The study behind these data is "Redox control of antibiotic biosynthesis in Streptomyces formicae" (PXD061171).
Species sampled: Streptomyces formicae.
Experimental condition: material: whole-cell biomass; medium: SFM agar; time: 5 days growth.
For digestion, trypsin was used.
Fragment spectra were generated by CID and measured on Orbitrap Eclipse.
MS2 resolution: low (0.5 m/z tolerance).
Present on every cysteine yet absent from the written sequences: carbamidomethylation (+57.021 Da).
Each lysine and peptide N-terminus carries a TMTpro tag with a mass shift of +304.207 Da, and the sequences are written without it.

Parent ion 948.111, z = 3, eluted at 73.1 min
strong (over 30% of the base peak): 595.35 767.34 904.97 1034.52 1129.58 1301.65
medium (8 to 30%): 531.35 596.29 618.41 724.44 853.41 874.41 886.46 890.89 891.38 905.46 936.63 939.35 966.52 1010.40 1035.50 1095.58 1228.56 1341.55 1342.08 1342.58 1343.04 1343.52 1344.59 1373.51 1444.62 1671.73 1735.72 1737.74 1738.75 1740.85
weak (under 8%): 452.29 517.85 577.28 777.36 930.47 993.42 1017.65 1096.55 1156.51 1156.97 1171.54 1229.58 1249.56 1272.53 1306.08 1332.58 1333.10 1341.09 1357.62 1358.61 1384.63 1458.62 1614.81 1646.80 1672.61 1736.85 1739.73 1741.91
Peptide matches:
  SGFQEIETGMTEGHPCFVANNGR - 99%
Share of listed intensity explained: 39%; Bond coverage: 14 of 22; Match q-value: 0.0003; From protein: Desferrioxamine E biosynthesis protein DesD, Siderophore synthetase superfamily, group C, Siderophore synthetase component, ligase (KY5_2924, A0A291Q8I5); Protein positions: 138-160; Organism: Streptomyces formicae; Residues the ladder does not order: S1-Q4, G9-M10, P15-C16, F17-V18, A19-N20, G22-R23
Ion assignments: 517.85: y9++, 531.35: y5, 724.44: b4, 777.36: y7, 853.41: b5, 874.41: y16++, 904.97: b14++, 939.35: y17++, 966.52: b6, 1034.52: y9, 1035.50: y9 iso1, 1095.58: b7, 1096.55: b7 iso1, 1156.51: b18++, 1171.54: y10, 1228.56: y11, 1229.58: y11 iso1, 1249.56: b20++, 1306.08: b21++, 1357.62: y12, 1358.61: y12 iso1, 1384.63: b10, 1458.62: y13, 1614.81: b12, 1646.80: y15, 1671.73: b13, 1672.61: b13 iso1